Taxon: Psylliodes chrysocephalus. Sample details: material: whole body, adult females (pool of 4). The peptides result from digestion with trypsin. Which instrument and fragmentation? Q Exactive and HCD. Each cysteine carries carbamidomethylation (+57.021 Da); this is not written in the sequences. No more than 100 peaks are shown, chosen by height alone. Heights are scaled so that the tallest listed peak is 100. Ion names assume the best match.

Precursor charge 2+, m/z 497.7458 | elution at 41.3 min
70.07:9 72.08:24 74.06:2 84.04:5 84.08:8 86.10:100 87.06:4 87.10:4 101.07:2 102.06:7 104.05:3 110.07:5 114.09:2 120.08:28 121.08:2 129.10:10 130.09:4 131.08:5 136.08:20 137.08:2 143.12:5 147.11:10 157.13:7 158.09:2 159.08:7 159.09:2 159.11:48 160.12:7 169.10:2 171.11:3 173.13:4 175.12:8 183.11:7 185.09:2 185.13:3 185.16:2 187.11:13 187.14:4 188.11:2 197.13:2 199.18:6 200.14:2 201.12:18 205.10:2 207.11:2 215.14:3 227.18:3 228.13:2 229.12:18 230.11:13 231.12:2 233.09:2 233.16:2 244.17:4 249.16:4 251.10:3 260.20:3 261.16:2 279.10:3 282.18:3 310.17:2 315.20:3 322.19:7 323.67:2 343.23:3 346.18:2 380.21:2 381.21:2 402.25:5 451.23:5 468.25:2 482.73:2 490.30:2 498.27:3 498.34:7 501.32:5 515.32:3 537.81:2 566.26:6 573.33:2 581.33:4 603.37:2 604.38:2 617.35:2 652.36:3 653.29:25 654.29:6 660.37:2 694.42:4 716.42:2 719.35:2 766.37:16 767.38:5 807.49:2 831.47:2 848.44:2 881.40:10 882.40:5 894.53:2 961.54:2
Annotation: 84.04 -> imm(E-18); 86.10 -> imm(L/I); 87.10 -> imm(L/I) iso1; 102.06 -> imm(E); 120.08 -> imm(F); 121.08 -> imm(F) iso1; 158.09 -> y1-17; 175.12 -> y1; 201.12 -> a2; 229.12 -> b2; 322.19 -> y2; 451.23 -> y3; 566.26 -> y4; 653.29 -> y5; 654.29 -> y5 iso1; 766.37 -> y6; 767.38 -> y6 iso1; 881.40 -> y7; 882.40 -> y7 iso1
Peptide call: LDISDEFR
Reliability: very high, 99%
Theoretical neutral mass: 993.4767 Da | Explained intensity: 43% | Backbone bonds with an ion: 7 of 7 | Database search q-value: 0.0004 | Precursor neutral mass: 993.477 Da | Order taken from the database: none